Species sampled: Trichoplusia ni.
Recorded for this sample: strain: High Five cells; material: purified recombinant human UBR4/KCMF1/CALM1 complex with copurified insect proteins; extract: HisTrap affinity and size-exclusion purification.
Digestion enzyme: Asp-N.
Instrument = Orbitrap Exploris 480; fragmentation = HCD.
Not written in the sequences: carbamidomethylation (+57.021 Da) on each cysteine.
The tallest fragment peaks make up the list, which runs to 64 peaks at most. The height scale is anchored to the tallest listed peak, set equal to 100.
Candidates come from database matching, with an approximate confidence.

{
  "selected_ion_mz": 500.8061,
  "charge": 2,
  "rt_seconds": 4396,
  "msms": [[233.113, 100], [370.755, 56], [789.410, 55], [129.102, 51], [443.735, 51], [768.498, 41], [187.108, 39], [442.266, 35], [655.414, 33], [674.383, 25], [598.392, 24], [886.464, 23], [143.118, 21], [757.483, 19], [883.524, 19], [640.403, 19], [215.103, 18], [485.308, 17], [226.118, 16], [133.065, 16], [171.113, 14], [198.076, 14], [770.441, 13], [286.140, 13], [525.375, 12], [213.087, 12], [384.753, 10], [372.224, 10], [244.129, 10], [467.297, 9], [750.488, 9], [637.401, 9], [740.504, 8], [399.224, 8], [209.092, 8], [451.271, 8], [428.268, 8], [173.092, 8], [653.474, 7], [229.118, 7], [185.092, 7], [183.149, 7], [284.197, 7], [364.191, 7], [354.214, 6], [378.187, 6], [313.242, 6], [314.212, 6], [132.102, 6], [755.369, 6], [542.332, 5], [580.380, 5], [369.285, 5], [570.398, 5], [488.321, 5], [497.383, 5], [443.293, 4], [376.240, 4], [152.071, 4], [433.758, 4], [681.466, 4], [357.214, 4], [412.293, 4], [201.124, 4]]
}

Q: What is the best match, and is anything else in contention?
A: DKKLLGIDV [very high]

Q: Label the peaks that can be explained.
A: 143.118 [int(LG-CO)], 171.113 [int(LG)], 201.124 [int(ID-CO)], 215.103 [y2-H2O], 226.118 [b2-H2O], 229.118 [int(ID)], 233.113 [y2], 244.129 [b2], 284.197 [int(LLG)], 286.140 [int(GID)], 354.214 [b3-H2O], 372.224 [b3], 376.240 [b7-NH3 2+], 384.753 [b7 2+], 399.224 [int(LGID)], 412.293 [int(KLLG)], 433.758 [b8-NH3 2+], 442.266 [b8 2+], 443.293 [y8 2+], 467.297 [b4-H2O], 485.308 [b4], 570.398 [a5], 580.380 [b5-H2O], 598.392 [b5], 637.401 [b6-H2O], 655.414 [b6], 740.504 [a7], 750.488 [b7-H2O], 757.483 [y7], 768.498 [b7], 883.524 [b8]

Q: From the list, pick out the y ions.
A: y2, y7 and y8.

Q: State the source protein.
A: Ferritin heavy chain (Fer1HCH, A0A7E5WTY7), residues 203 to 211.

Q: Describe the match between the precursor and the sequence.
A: Computed m/z 500.8055, giving +1.2 ppm error.

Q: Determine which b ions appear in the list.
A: b2, b3, b4, b5, b6, b7 and b8.